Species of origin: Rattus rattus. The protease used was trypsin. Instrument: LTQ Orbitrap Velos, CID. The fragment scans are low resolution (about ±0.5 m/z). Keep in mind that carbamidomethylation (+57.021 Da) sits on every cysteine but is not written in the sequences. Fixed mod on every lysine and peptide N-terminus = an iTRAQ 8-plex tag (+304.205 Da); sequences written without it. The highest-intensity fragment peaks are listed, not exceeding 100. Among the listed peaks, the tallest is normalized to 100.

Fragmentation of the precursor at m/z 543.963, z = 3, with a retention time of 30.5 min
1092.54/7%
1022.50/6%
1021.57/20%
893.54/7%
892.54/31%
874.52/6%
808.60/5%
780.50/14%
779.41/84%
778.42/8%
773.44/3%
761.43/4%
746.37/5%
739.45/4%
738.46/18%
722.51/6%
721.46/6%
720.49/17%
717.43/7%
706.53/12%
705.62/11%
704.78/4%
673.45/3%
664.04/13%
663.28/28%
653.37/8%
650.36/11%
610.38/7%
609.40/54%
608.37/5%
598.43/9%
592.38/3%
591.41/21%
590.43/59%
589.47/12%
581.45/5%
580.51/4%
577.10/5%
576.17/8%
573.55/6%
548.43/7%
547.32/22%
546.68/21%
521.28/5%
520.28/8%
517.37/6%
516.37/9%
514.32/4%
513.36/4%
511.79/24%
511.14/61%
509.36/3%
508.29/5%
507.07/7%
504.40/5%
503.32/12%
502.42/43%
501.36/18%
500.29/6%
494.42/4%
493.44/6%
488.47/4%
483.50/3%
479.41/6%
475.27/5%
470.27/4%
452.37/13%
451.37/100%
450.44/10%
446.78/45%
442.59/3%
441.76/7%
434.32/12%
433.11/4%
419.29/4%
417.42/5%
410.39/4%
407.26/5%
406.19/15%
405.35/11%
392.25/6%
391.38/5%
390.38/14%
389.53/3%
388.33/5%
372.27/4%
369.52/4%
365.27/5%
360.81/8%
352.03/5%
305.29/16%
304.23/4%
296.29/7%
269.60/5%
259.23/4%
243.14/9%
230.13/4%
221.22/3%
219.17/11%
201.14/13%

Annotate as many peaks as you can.
y1 +K (451.37); y3 +AS (609.40); y3²⁺ (305.29); y4 +E (738.46); b1 +S (392.25); b3 +EE (650.36); b4 +E (779.41); b4²⁺ (390.38); b5 +L (892.54); b5²⁺ (446.78); b6 +E (1021.57); b6²⁺ (511.14); b7 +A (1092.54); b8²⁺ +S (590.43); y1-NH3 (434.32); y4-H2O (720.49); b4-H2O (761.43); b5-H2O (874.52); b6-H2O²⁺ (502.42); y1 iso1 (452.37); y3 iso1 (610.38); y4 iso1 (739.45); b4 iso1 (780.50); b5 iso1 (893.54); b6 iso1 (1022.50)

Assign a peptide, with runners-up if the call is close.
1. SEEELEASK | high

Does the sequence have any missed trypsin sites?
It has none.

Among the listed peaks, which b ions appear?
b1, b3, b4, b5, b6, b7 and b8.